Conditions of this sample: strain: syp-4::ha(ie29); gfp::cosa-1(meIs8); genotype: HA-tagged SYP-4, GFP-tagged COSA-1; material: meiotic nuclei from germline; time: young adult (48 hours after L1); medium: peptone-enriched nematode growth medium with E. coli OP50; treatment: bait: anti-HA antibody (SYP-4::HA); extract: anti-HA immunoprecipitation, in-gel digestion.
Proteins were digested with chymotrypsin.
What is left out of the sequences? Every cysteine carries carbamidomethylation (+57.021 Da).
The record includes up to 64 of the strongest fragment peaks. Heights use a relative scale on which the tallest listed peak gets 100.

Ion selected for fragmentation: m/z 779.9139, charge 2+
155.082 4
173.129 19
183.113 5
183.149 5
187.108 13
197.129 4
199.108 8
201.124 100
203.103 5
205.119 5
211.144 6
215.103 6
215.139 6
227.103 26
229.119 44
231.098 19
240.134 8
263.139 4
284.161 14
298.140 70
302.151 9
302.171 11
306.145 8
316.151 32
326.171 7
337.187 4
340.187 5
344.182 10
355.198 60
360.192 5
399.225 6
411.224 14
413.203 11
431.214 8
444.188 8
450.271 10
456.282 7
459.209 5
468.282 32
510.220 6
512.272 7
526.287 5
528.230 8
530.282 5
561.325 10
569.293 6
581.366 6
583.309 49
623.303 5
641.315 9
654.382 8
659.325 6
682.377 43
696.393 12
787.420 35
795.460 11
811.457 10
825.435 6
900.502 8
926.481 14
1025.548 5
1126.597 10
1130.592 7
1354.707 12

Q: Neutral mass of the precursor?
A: Mass (neutral) 1557.813 Da, computed as (m/z − 1.00728) × 2.

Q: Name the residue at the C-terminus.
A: Serine [S].

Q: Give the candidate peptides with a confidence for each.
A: DISITELPEKIDVS
Confidence: 0.99
Other candidates: none

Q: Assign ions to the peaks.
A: 183.15 -> int. LP-CO, 187.11 -> y2-H2O, 197.13 -> int. IT-H2O, 199.11 -> int. PE-CO, 201.12 -> a2, 203.10 -> int. TE-CO, 205.12 -> y2, 211.14 -> int. LP, 215.10 -> int. DV, 215.14 -> int. IT, 227.10 -> int. PE, 229.12 -> b2, 231.10 -> int. TE, 284.16 -> int. SIT-H2O, 298.14 -> b3-H2O, 302.17 -> int. SIT, 316.15 -> b3, 326.17 -> int. ITE-H2O, 337.19 -> int. PEK-H2O, 340.19 -> int. ELP, 344.18 -> int. ITE, 355.20 -> int. PEK, 411.22 -> b4-H2O, 431.21 -> int. SITE, 456.28 -> int. KIDV, 468.28 -> int. LPEK, 512.27 -> b5-H2O, 530.28 -> b5, 561.33 -> y5, 583.31 -> int. PEKID, 641.32 -> b6-H2O, 659.33 -> b6, 682.38 -> int. PEKIDV, 787.42 -> y7, 900.50 -> y8, 1126.60 -> b10, 1130.59 -> y10, 1354.71 -> b12

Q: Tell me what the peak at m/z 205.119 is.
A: m/z 205.119 = y2; the last 2 residues (VS), charge 1+.